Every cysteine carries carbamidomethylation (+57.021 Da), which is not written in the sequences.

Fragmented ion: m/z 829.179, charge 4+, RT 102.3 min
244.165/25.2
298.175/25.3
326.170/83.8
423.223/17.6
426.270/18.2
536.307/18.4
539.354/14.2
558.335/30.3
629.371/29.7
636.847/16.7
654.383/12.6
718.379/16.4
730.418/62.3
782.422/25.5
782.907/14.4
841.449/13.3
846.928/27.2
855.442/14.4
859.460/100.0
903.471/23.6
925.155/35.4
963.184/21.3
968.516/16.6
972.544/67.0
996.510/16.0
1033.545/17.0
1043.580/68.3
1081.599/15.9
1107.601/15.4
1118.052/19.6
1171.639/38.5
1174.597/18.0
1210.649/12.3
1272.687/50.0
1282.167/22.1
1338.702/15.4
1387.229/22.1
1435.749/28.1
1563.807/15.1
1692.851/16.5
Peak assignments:
| m/z | ion |
|---|---|
| 244.165 | y2 |
| 298.175 | internal PIS |
| 326.170 | internal PDL |
| 423.223 | internal PDLP |
| 426.270 | internal PISK |
| 536.307 | internal PDLPI |
| 539.354 | internal PISKI |
| 558.335 | y5 |
| 629.371 | y6 |
| 636.847 | y12 2+ |
| 654.383 | internal PISKID |
| 718.379 | y13 2+ |
| 730.418 | y7 |
| 841.449 | y8-H2O |
| 846.928 | y15 2+ |
| 859.460 | y8 |
| 903.471 | y16 2+ |
| 925.155 | y24 3+ |
| 972.544 | y9 |
| 996.510 | y17 2+ |
| 1033.545 | y27 3+ |
| 1043.580 | y10 |
| 1118.052 | y19 2+ |
| 1171.639 | y11 |
| 1174.597 | y20 2+ |
| 1272.687 | y12 |
| 1282.167 | y22 2+ |
| 1338.702 | y23 2+ |
| 1387.229 | y24 2+ |
| 1435.749 | y13 |
| 1563.807 | y14 |
| 1692.851 | y15 |
First choice: SQPDLPISKIDQWLEQYTQAIETAGRTPK
ID confidence: high
Mods: none; Chemical formula: C147H233N39O48; Calculated monoisotopic mass: 3312.6990 Da; Intensity explained: 88%; Bonds covered: 20 of 28; Taxon: Homo sapiens; Measured neutral mass: 3312.687 Da

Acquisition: The origin of the sample is Homo sapiens. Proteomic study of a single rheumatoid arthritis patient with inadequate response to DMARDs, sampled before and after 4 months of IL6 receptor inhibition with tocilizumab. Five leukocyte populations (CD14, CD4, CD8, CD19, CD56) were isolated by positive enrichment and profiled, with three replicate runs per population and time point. Sample details: clinical group: rheumatoid arthritis; material: CD14+ monocytes; method: LC-MS/MS Q Exactive. Enzymatic digestion was performed using trypsin. Fragmentation: HCD.